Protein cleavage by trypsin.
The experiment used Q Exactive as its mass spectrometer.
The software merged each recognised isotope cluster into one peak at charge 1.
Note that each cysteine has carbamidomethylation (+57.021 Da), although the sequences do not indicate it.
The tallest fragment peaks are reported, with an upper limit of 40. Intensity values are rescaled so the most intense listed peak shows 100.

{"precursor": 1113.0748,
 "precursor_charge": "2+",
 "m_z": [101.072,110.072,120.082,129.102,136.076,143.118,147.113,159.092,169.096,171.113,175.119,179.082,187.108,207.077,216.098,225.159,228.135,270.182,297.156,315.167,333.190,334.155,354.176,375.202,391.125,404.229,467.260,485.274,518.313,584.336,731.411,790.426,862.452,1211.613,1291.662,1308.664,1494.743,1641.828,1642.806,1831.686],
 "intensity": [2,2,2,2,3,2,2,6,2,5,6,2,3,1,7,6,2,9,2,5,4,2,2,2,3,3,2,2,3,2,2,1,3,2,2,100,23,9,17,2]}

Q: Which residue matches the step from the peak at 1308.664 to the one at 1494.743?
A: The spacing comes out at 186.079. That corresponds to tryptophan (W), residue mass 186.079.

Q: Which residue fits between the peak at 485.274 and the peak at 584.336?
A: The peaks are 99.062 apart, matching valine (V) with residue mass 99.068.

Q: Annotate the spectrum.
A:
175.119 y1
518.313 y4
862.452 y7
1211.613 y10
1308.664 y11
1494.743 y12
171.113 b2
270.182 b3
485.274 b5
584.336 b6
731.411 b7
467.260 b5-H2O
143.118 a2
169.096 int VS-H2O
187.108 int VS
216.098 int SQ
228.135 int QV
297.156 int VSQ-H2O
315.167 int VSQ
334.155 int FW
375.202 int QVF
101.072 imm Q
120.082 imm F
159.092 imm W

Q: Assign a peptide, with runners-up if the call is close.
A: GLVSQVFWPTTFSQEVMLR, probability 0.99

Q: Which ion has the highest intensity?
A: The peak at m/z 1308.664 belongs to y11, i.e. the last 11 residues (PTTFSQEVMLR), charge 1+.

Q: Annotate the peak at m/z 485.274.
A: The identity of the m/z 485.274 peak is b5: the first 5 residues (GLVSQ), charge 1+.